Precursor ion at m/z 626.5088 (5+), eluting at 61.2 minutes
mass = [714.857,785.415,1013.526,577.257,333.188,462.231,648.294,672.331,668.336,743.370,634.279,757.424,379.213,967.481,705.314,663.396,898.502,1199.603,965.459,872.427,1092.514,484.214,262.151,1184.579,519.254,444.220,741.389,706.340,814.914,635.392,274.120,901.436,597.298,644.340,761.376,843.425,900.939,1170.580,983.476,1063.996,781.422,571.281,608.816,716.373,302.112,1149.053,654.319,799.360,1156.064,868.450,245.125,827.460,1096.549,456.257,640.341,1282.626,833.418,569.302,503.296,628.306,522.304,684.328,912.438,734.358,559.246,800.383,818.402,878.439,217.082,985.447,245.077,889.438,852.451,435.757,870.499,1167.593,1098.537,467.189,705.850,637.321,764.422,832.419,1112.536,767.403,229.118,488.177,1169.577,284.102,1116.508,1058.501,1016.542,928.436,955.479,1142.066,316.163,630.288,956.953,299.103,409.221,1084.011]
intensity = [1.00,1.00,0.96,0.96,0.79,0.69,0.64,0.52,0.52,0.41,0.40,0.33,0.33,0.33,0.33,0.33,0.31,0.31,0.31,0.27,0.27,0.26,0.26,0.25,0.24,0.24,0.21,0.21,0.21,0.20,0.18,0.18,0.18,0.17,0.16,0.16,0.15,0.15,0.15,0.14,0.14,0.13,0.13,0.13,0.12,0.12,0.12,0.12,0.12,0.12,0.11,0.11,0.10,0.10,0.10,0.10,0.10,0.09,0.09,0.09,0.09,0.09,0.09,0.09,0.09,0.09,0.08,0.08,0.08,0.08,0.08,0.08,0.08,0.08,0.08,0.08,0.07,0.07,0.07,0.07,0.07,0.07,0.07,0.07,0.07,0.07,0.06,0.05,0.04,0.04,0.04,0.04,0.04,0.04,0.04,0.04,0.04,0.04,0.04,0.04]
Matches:
* GELRDTILDWED(cam)SLPDRDLALADEASR (25%)
* GELRDTILDWE(cam)DSLPDRDLALADEASR (20%)
* GELRDTILDWEDSLPD(cam)RDLALADEASR (20%)
* GELRDTILDWEDSLPDRD(cam)LALADEASR (5%)
The fragments leave the site open.
Marked peaks under the best match: 262.15 y2 | 333.19 y3 | 462.23 y4 | 577.26 y5 | 648.29 y6 | 761.38 y7 | 832.42 y8 | 608.82 y11++ | 714.86 y13++ | 814.91 y15++ | 900.94 y16++ | 965.46 y17++ | 1058.50 y18++ | 456.26 b4 | 571.28 b5 | 672.33 b6 | 785.42 b7 | 898.50 b8 | 1013.53 b9 | 1199.60 b10 | 956.95 b16++ | 1092.51 b18++ | 1149.05 b19++ | 1184.58 b20++ | 245.13 y2-NH3 | 316.16 y3-NH3 | 444.22 y4-H2O | 559.25 y5-H2O | 630.29 y6-H2O | 743.37 y7-H2O | 705.85 y13-H2O++ | 706.34 y13-NH3++ | 654.32 b6-H2O | 767.40 b7-H2O | 1084.01 b18-NH3++ | 644.34 a6 | 757.42 a7 | 870.50 a8 | 217.08 int DT | 229.12 int LD | 245.08 int DE | 274.12 int DW-CO | 302.11 int DW | 484.21 int PDRD | 488.18 int WED(cam) | 597.30 int PDRDL | 668.34 int PDRDLA | 901.44 y16++ isotope

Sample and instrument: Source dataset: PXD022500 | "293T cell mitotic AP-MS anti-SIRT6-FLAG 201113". Organism(s): Homo sapiens. The sample: strain: HEK293T; material: cells; treatment: paclitaxel (mitotic arrest); time: mitosis; medium: DMEM with 10% fetal bovine serum; extract: anti-FLAG immunoprecipitation, in-gel digest. The peptides come from proteins digested with trypsin. Instrument used: Q Exactive HF. Fragmentation used: HCD.